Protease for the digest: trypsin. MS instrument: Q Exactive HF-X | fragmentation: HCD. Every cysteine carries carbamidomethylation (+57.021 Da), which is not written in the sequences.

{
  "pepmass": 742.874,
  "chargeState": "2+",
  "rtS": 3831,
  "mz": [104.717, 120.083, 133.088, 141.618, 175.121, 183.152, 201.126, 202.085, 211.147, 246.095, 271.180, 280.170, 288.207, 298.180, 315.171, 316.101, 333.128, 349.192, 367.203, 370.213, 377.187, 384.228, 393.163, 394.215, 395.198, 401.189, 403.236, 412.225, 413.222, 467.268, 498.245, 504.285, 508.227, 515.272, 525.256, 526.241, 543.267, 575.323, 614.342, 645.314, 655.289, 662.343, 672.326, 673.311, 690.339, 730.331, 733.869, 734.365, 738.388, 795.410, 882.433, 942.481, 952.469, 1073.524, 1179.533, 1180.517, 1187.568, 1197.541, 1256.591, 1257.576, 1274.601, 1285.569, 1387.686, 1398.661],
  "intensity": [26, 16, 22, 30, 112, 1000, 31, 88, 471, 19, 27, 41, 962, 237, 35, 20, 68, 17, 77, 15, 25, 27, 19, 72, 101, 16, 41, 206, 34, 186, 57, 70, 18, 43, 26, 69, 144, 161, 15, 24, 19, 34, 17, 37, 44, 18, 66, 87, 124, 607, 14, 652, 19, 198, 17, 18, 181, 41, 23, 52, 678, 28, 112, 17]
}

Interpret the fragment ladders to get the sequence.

Precursor m/z 742.874, charge 2+, neutral mass 1483.733 Da.

Reading the y ions from the C-terminus, with water plus a proton (19.018) as the start:
y1 175.121: +156.103 = R
y2 288.207: +113.086 = L/I
y3 403.236: +115.029 = D
y4 504.285: +101.049 = T
y5 575.323: +71.038 = A
y6 738.388: +163.065 = Y
y7 795.410: +57.022 = G
y8 942.481: +147.071 = F
y9 1073.524: +131.043 = M
y10 1187.568: +114.044 = N
y11 1274.601: +87.033 = S
y12 1387.686: +113.085 = L/I
From the final y ion to the whole peptide (MH+): 97.05 = P

Series: b; read from: N-terminus; start: a proton (1.007):
b2 211.147: +210.140 = a mass that would fit L/I + P
b3 298.180: +87.033 = S
b4 412.225: +114.045 = N
b5 543.267: +131.042 = M
b6 690.339: +147.072 = F
b 1197.541: +507.202 = residues not identified by this step
Final b -> MH+ less water: 269.19 = a mass that would fit L/I + R

The peptide in the match is PLSNMFGYATDLR, at 1483.713 Da by calculation. Caveat: nothing in these steps tells L from I.

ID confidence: near certain, 99%
Labelled peaks: 175.121 -> y1 | 288.207 -> y2 | 403.236 -> y3 | 504.285 -> y4 | 575.323 -> y5 | 738.388 -> y6 | 795.410 -> y7 | 942.481 -> y8 | 1073.524 -> y9 | 1187.568 -> y10 | 1274.601 -> y11 | 1387.686 -> y12 | 211.147 -> b2 | 298.180 -> b3 | 412.225 -> b4 | 543.267 -> b5 | 690.339 -> b6 | 1197.541 -> b11 | 271.180 -> y2-NH3 | 1256.591 -> y11-H2O | 1257.576 -> y11-NH3 | 280.170 -> b3-H2O | 394.215 -> b4-H2O | 395.198 -> b4-NH3 | 525.256 -> b5-H2O | 526.241 -> b5-NH3 | 672.326 -> b6-H2O | 673.311 -> b6-NH3 | 730.331 -> b7-NH3 | 1179.533 -> b11-H2O | 1180.517 -> b11-NH3 | 183.152 -> a2 | 384.228 -> a4 | 515.272 -> a5 | 662.343 -> a6 | 733.869 -> precursor-H2O^2 | 734.365 -> precursor-NH3^2 | 201.126 -> LS internal | 202.085 -> SN internal | 246.095 -> NM internal | 315.171 -> LSN internal | 333.128 -> SNM internal | 393.163 -> NMF internal | 120.083 -> Imm-F